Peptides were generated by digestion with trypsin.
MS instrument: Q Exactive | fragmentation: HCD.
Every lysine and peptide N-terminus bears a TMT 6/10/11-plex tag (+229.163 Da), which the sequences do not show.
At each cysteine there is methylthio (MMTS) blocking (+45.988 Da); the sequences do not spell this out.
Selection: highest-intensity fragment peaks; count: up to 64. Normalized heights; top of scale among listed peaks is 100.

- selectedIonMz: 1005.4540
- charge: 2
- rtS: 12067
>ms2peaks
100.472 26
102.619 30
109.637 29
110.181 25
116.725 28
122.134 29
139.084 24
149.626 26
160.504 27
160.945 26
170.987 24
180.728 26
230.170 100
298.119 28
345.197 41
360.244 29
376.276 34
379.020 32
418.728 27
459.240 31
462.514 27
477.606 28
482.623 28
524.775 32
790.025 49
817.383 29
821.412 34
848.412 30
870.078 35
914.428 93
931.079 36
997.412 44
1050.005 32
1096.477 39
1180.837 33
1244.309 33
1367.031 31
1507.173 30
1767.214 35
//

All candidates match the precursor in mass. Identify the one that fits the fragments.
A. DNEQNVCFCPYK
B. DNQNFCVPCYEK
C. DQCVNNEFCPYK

Answer: B
Matched b and y ions by option: 3 for A, 8 for B and 2 for C.

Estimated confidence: confident, 99%
Fragment assignments: 376.276: y1 | 817.383: y4 | 914.428: y5 | 345.197: b1 | 459.240: b2 | 848.412: b5 | 997.412: b6 | 1096.477: b7 | 230.170: tag ion